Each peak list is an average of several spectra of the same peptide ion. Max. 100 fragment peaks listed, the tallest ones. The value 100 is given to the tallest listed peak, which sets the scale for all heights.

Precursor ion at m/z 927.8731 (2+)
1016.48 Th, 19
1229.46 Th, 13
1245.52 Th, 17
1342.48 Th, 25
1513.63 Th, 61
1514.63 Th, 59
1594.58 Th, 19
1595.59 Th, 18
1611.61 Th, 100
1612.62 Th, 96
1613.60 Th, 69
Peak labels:
ion	m/z
y12	1342.48
b15-H3PO4	1513.63
b15-H3PO4 M+1	1514.63
b15-NH3	1594.58
b15-NH3 M+1	1595.59
b15	1611.61
b15 M+1	1612.62
Best candidate: LGENVNDGAS(ph)ENSEDPK
Posterior probability: 30%
Close rivals: LGENVNDGASENS(ph)EDPK (30%); another sequence or form (40%)
These differ only in where the modification sits.

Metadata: The sample under study is from Plasmodium falciparum. These are CID spectra. The fragment scans are low resolution (about ±0.5 m/z).